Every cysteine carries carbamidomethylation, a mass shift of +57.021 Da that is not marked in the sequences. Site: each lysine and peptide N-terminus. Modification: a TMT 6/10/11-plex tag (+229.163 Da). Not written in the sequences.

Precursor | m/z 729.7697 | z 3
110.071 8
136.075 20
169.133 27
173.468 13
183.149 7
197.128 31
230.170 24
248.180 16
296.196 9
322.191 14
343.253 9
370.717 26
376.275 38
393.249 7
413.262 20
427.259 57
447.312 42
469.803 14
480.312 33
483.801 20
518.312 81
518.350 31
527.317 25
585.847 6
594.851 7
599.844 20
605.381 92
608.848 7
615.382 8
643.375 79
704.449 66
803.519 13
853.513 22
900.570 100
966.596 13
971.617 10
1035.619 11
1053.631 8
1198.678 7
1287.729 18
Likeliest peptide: IHYPLISYAPVVSAAK - 0.99
Modified residues: only the fixed ones; Monoisotopic mass: 2186.2869 Da; Matched intensity: 91%; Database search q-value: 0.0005; From protein: Tubulin alpha chain (CTHT_0073290, G0SHT4); Protein positions: 266-281; Species: Chaetomium thermophilum; Measured neutral mass: 2186.287 Da
Marked peaks:
* 110.071 = immonium H
* 136.075 = immonium Y
* 169.133 = int. PV-CO
* 197.128 = int. PV
* 230.170 = intact tag
* 296.196 = int. PVV
* 322.191 = b3++
* 343.253 = b1
* 370.717 = b4++
* 376.275 = y1
* 427.259 = b5++
* 447.312 = y2
* 480.312 = b2
* 483.801 = b6++
* 518.312 = b7-H2O++
* 518.350 = y3
* 527.317 = b7++
* 599.844 = b8-H2O++
* 605.381 = y4
* 608.848 = b8++
* 615.382 = a3
* 643.375 = b3
* 704.449 = y5
* 803.519 = y6
* 853.513 = b5
* 900.570 = y7
* 966.596 = b6
* 1035.619 = b7-H2O
* 1053.631 = b7
* 1198.678 = b8-H2O
* 1287.729 = b9

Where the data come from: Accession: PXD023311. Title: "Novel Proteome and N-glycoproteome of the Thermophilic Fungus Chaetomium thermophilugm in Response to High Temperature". The biological source of the sample is Thermochaetoides thermophila. Sample conditions: strain: CGMCC 3.17990; material: mycelium; medium: CCM medium; time: 3 days growth; temperature: 30, 50 and 55 °C mixed in one TMT set; fraction: 16. The enzyme used for digestion was trypsin. The mass spectrometer used was Q Exactive Plus, with HCD as the fragmentation method.